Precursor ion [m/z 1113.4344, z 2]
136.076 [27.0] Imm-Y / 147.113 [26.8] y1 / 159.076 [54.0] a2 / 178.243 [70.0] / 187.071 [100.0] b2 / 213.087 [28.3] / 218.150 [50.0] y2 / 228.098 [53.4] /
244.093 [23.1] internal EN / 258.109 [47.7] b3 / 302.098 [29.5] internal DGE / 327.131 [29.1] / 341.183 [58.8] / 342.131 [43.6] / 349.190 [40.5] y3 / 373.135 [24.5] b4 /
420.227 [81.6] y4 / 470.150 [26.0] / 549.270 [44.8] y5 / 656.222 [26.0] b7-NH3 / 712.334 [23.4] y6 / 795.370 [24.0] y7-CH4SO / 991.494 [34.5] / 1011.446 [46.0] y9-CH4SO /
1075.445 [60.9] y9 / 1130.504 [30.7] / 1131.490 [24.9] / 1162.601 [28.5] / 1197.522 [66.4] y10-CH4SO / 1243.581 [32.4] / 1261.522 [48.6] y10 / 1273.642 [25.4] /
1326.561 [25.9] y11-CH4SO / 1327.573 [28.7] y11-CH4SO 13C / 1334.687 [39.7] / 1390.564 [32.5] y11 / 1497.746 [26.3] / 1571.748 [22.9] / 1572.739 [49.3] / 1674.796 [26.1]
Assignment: DAADGENYEWTDM[+15.9949]YEAMAK [firm, 99%]
Mods: oxidation on M13 | Molecular formula: C94H132N22O37S2 | Monoisotopic mass: 2224.8565 Da | Matched intensity: 59% | Backbone bonds with an ion: 12 of 18 | Precursor neutral mass: 2224.854 Da | Order not fixed by the main ion series: D1-A2, G5-Y8, T11-M13

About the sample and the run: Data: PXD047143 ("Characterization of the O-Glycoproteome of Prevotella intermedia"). Biological source: Prevotella intermedia ATCC 25611 = DSM 20706. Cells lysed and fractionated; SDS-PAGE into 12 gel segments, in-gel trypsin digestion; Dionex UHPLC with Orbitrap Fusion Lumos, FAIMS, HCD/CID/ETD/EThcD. Conditions of this sample: strain: ATCC 25611. The proteins underwent trypsin digestion. Run on Orbitrap Fusion Lumos, fragmented with HCD.